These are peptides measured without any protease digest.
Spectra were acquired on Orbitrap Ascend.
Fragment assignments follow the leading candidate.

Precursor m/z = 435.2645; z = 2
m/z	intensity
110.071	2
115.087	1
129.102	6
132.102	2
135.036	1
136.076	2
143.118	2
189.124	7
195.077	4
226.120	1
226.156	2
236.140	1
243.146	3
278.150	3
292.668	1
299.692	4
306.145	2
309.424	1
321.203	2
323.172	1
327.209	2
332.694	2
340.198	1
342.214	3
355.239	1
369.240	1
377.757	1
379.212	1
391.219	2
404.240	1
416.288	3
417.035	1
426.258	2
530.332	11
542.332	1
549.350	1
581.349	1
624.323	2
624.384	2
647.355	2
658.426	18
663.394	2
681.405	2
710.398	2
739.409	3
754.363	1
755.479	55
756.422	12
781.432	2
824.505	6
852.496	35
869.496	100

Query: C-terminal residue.
Residue: leucine or isoleucine (L/I).

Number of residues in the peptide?
8 residues long.

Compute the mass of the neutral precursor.
Taking the proton mass 1.00728 off the m/z and then multiplying by 2 gives 868.514 Da.

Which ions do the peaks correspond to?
{"y1": 132.102, "y2": 189.124, "b2-NH3": 195.077, "y6-NH3++": 321.203, "b3-NH3": 323.172, "b6-NH3++": 332.694, "b3": 340.198, "int. NKV": 342.214, "y4": 416.288, "precursor-H2O++": 426.258, "y5": 530.332, "int. PKNKVG": 624.384, "y6": 658.426, "b6-H2O": 663.394, "b6": 681.405, "y7": 755.479}

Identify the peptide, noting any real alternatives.
NPKNKVGL (confidence 99%)